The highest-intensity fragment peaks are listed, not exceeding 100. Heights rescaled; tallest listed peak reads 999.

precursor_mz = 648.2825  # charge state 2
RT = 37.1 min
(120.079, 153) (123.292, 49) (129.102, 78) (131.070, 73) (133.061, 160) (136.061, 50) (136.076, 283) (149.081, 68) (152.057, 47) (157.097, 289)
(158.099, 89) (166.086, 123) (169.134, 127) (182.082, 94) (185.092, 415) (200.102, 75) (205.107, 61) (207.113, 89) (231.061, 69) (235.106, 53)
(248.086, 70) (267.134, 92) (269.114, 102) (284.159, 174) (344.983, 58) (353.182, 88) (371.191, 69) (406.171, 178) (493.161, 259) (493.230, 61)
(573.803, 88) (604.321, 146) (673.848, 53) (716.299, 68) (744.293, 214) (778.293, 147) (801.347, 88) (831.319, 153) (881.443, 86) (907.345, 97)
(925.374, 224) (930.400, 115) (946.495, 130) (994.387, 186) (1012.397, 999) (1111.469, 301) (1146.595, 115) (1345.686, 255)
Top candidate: SPVSFENEHSY, probability 99%
Formula: C57H78N14O21
Error: +3.0 ppm
Bonds covered: 7 of 10
Source protein: Vascular cell adhesion protein 1 (VCAM1, P19320)
Organism: Homo sapiens
Stretches of unproven order: S1-P2, E6-E8
Marked peaks: 1012.397 = y8 | 185.092 = b2 | 1111.469 = y9 | 157.097 = a2 | 136.076 = imm(Y) | 925.374 = y7 | 994.387 = y8-H2O | 406.171 = y3 | 284.159 = b3 | 120.079 = imm(F) | 778.293 = y6 | 269.114 = y2 | 907.345 = y7-H2O | 182.082 = y1 | 158.099 = a2 M+1 | 207.113 = internal-SF-CO | 353.182 = b4-H2O | 371.191 = b4 | 235.106 = internal-SF

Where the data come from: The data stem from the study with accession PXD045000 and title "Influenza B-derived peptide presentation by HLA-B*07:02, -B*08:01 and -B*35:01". Source species: Homo sapiens. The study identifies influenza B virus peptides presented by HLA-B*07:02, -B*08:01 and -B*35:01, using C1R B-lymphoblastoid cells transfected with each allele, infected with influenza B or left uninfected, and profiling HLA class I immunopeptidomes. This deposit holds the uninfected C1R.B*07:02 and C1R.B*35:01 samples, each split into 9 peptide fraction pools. Experimental condition: strain: C1R.B*35:01; material: B-lymphoblastoid cells; genotype: transfected with HLA-B*35:01; treatment: uninfected; extract: HLA class I peptides immunopurified with W6/32 antibody; fraction: pool 4. The workflow contained no protease digestion step. The spectra were recorded on Q Exactive.